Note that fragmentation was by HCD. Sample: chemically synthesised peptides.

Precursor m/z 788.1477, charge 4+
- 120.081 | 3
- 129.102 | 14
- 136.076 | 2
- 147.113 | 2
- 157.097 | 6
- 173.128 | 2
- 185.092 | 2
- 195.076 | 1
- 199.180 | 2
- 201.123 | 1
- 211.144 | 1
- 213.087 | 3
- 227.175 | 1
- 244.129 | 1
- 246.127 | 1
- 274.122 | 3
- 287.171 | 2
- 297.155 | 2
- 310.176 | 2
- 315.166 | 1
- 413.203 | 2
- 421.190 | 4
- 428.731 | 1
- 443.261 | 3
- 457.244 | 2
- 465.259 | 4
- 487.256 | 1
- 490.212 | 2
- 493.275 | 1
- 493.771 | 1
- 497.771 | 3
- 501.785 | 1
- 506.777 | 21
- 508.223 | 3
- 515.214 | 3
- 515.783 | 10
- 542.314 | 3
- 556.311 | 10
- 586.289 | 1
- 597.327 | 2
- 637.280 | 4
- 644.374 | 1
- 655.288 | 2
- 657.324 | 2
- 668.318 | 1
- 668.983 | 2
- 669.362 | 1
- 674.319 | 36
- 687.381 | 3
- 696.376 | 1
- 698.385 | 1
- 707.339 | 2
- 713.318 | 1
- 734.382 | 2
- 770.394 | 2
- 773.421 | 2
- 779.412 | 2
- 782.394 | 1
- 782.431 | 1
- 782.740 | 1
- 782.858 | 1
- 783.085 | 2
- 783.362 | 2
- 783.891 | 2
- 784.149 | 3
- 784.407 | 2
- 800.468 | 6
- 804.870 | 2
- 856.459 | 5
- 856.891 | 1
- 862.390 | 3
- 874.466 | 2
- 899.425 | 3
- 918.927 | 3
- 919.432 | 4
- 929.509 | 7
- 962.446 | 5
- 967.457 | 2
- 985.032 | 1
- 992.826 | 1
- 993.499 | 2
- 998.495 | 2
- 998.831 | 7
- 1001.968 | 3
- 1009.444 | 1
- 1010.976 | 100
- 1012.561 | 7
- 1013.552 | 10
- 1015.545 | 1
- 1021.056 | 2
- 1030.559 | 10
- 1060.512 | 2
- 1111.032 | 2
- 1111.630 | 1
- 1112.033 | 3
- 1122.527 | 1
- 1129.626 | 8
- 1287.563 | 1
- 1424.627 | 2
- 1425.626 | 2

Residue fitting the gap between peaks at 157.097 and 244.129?
Between the peaks lies a gap of 87.032, matching serine (S), for which the residue mass is 87.032.

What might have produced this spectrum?
- GVSAKPFIETVPSIDALHC(cam)DIGNAAEFYK [0.99]

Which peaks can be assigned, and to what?
y1 at 147.113; y2 at 310.176; y3 at 457.244; y4 at 586.289; y5 at 657.324; y8 at 899.425; y11 at 1287.563; y12 at 1424.627; y14++ at 804.870; y15++ at 862.390; y16++ at 918.927; y17++ at 962.446; y18++ at 1010.976; y18+++ at 674.319; y19++ at 1060.512; y19+++ at 707.339; y20++ at 1111.032; y27+++ at 998.495; b2 at 157.097; b3 at 244.129; b4 at 315.166; b5 at 443.261; b7 at 687.381; b8 at 800.468; b9 at 929.509; b9++ at 465.259; b10 at 1030.559; b10++ at 515.783; b11 at 1129.626; y18-H2O++ at 1001.968; b4-H2O at 297.155; b10-H2O++ at 506.777; b11-H2O++ at 556.311; a2 at 129.102; a4 at 287.171; prec-NH3++++ at 783.891; internal-TV-CO at 173.128; internal-PS at 185.092; internal-TV at 201.123; internal-PSID at 413.203; internal-PFIE at 487.256; internal-PSIDAL at 597.327; immonium F at 120.081; immonium Y at 136.076; y16++ 13C at 919.432; y27+++ 13C at 998.831; y12 13C at 1425.626

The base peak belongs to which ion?
The peak at m/z 1010.976 is y18++: the last 18 residues (PSIDALHCDIGNAAEFYK), charge 2+.

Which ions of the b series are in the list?
b2, b3, b4, b5, b7, b8, b9, b10 and b11.